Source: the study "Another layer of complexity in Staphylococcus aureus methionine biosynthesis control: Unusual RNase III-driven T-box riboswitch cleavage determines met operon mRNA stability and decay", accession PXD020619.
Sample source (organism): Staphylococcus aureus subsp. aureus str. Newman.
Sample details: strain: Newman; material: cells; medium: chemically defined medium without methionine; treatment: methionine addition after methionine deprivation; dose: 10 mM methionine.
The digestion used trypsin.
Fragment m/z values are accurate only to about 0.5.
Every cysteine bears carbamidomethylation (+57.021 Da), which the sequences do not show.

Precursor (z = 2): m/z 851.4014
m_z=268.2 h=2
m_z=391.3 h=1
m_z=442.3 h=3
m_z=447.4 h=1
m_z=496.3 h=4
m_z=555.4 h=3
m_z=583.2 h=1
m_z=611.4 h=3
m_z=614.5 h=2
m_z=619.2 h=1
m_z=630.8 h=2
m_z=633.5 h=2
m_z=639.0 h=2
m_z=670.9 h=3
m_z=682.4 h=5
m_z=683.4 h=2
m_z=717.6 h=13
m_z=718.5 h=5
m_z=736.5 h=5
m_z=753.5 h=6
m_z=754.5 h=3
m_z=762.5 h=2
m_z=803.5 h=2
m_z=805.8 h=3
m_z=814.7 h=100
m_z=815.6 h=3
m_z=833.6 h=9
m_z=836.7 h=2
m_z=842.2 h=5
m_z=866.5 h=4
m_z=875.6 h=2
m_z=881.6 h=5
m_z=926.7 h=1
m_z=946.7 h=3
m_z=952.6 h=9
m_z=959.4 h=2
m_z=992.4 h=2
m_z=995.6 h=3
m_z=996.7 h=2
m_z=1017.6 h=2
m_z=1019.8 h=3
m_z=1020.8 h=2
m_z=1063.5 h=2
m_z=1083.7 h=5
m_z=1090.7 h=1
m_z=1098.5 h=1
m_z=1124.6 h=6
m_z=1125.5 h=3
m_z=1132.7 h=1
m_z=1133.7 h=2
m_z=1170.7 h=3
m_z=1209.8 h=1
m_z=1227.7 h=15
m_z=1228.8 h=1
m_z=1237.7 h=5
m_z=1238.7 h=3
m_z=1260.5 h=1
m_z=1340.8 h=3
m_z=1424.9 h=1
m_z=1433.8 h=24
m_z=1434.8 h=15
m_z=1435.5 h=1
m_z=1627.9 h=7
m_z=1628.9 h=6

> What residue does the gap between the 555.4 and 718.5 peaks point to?
The spacing comes out at 163.1. That corresponds to tyrosine (Y), residue mass 163.1.

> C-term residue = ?
Lysine, written K.

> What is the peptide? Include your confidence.
1. ETMIGSMAYYISHAK: 99%

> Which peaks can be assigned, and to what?
* 442.3 = y4
* 555.4 = y5
* 718.5 = y6
* 881.6 = y7
* 952.6 = y8
* 1083.7 = y9
* 1170.7 = y10
* 1227.7 = y11
* 1340.8 = y12
* 670.9 = y12^2
* 736.5 = y13^2
* 803.5 = b8-18
* 1228.8 = y11 M+1

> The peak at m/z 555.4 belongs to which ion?
The ion observed at m/z 555.4 is y5. It represents the last 5 residues (ISHAK), charge 1+.

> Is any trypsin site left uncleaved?
Zero missed sites.

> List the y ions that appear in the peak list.
y4, y5, y6, y7, y8, y9, y10, y11, y12 and y13.

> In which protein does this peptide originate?
Methylenetetrahydrofolate--tRNA-(uracil-5-)-methyltransferase TrmFO (trmFO, A6QGF1), residues 374 to 388.